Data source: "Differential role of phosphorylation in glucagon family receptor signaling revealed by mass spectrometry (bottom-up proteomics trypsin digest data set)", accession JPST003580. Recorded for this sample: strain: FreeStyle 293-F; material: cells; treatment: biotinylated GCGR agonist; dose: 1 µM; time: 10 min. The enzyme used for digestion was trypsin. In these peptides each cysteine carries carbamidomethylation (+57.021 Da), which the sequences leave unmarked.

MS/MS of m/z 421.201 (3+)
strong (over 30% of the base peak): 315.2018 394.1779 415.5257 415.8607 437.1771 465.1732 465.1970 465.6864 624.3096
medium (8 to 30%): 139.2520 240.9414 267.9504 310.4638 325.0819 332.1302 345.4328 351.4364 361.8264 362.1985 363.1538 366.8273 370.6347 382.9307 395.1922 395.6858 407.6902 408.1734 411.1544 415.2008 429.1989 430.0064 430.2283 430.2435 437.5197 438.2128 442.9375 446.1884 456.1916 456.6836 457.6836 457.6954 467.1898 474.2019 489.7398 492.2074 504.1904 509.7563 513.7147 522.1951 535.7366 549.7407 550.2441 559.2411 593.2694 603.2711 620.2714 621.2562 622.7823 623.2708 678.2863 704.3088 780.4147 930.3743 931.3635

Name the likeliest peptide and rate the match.
QDTHGVGHDPAK
Posterior probability: 99%

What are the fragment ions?
315.2018 is y3 | 465.6864 is b9-NH3^2 | 624.3096 is y6 | 465.1970 is b9-H2O^2 | 465.1732 is b4-NH3 | 415.8607 is precursor-NH3^3 13C | 415.5257 is precursor-NH3^3 | 430.2283 is y4 | 509.7563 is y10^2 | 415.2008 is precursor-H2O^3 | 522.1951 is b5-NH3 | 408.1734 is b8-NH3^2 | 678.2863 is b7-NH3 | 620.2714 is b6-H2O | 621.2562 is b6-NH3 | 362.1985 is y7^2 | 930.3743 is b9-NH3 | 474.2019 is b9^2 | 549.7407 is b11-NH3^2 | 513.7147 is b10-H2O^2